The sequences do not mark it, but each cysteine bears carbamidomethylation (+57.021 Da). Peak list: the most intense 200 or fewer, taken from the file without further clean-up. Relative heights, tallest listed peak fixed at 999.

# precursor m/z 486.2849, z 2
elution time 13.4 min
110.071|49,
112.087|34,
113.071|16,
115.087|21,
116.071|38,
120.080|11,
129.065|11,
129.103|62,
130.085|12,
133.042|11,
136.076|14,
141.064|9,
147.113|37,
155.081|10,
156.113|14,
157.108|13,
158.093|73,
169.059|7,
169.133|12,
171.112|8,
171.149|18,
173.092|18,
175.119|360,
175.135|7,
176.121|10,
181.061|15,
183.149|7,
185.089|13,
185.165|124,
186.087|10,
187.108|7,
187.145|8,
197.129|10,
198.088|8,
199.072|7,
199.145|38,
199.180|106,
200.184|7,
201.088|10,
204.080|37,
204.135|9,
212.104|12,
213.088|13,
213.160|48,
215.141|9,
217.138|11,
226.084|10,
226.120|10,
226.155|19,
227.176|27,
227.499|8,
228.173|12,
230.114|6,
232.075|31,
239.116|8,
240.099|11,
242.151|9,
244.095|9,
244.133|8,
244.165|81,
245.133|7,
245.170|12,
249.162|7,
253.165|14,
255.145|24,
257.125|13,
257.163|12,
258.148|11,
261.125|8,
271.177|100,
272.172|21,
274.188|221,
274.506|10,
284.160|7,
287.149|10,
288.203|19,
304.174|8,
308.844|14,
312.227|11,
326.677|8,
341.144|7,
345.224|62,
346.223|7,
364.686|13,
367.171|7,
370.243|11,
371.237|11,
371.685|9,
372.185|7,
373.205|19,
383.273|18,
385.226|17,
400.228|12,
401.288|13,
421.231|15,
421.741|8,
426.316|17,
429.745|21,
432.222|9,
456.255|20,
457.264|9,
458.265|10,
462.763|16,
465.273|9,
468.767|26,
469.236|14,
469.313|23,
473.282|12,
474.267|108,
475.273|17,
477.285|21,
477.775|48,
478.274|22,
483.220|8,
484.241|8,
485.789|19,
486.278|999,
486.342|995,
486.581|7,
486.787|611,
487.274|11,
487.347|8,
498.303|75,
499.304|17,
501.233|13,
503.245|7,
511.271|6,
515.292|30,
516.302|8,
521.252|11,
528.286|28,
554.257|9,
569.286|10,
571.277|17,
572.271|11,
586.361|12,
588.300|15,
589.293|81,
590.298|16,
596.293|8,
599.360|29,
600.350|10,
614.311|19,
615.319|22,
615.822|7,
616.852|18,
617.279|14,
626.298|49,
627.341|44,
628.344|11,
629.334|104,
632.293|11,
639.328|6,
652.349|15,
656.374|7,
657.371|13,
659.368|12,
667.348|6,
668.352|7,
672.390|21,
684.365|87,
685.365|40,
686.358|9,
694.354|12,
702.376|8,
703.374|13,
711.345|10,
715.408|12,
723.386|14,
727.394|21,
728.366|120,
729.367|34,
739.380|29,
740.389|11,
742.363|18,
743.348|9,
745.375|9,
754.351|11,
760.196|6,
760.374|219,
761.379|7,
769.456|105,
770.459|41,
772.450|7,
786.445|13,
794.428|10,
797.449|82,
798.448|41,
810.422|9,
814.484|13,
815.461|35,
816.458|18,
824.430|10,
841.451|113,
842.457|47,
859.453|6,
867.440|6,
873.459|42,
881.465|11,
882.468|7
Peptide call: LLRDEGLR
Chance of being right: 99%
Chemical formula: C41H74N14O13 | Monoisotopic mass: 970.5560 Da | Mass error: -0.8 ppm | Cleavages seen: 7 of 7 | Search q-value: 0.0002 | Neutral mass: 970.555 Da | Residues the ladder does not order: none
Interpreted peaks:
imm R-NH3 112.087
y1-H2O 157.108
y1-NH3 158.093
internal-GL 171.112
y1 175.119
y1 M+1 176.121
a2 199.180
a2 M+1 200.184
b2 227.176
y2-NH3 271.177
y2 288.203
y3 345.224
y6-NH3^2 364.686
y6^2 373.205
b3 383.273
y7-NH3^2 421.231
y7^2 429.745
y4-H2O 456.255
y4 474.267
y4 M+1 475.273
p-H2O^2 477.285
p-NH3^2 477.775
p-NH3^2 M+1 478.274
b4 498.303
b4 M+1 499.304
y5-H2O 571.277
y5-NH3 572.271
y5 589.293
y5 M+1 590.298
b5 627.341
b5 M+1 628.344
a6 656.374
b6-NH3 667.348
b6 684.365
b6 M+1 685.365
y6-NH3 728.366
y6-NH3 M+1 729.367
a7 769.456
a7 M+1 770.459
b7 797.449
b7 M+1 798.448
y7-NH3 841.451
y7-NH3 M+1 842.457
Probably mixed in: GALTACSAAHGPVSR, charge 3, m/z 485.58; its peaks: b2 129.065, b3 242.151, y5 515.292, y6 652.349, y7 723.386, y8 794.428

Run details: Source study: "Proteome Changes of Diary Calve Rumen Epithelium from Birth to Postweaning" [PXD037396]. The sample is from Bos taurus. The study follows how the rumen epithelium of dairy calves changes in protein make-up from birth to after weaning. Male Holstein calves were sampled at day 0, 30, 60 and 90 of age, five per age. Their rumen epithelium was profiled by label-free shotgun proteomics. Conditions of this sample: strain: Holstein; material: rumen epithelium. Protease: trypsin. Instrument: Q Exactive HF (fragmentation by HCD).